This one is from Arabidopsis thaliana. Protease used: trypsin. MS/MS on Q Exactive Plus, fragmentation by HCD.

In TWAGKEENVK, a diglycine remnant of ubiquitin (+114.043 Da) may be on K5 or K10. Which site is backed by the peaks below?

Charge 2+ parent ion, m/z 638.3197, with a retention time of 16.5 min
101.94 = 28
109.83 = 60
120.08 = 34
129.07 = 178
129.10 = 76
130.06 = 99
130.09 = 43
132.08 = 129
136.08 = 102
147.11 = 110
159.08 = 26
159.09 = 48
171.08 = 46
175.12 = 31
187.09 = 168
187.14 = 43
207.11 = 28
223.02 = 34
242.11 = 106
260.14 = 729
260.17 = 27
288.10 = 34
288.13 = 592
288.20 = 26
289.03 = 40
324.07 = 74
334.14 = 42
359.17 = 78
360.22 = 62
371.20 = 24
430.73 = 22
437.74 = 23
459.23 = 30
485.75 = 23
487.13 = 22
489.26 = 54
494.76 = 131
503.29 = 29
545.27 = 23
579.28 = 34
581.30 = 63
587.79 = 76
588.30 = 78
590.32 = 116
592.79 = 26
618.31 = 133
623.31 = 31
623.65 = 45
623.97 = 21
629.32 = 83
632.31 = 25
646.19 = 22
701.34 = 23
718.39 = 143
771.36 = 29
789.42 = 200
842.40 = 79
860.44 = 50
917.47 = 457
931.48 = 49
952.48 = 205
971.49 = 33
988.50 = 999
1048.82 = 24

The modification is assigned to K5: TWAGK[GG]EENVK. A modification at K5 accounts for y1 at 147.11, y4 at 489.26 and y5 at 618.31, whereas one at K10 does not.

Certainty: firm
Peak identities:
147.11: y1
360.22: y3
489.26: y4
618.31: y5
860.44: y6
430.73: y6++
917.47: y7
459.23: y7++
988.50: y8
494.76: y8++
587.79: y9++
288.13: b2
359.17: b3
129.10: y1-H2O
130.09: y1-NH3
485.75: y8-H2O++
579.28: y9-NH3++
260.14: a2
129.07: int AG
371.20: int AGK[GG]
159.09: imm. W
588.30: y9++ 13C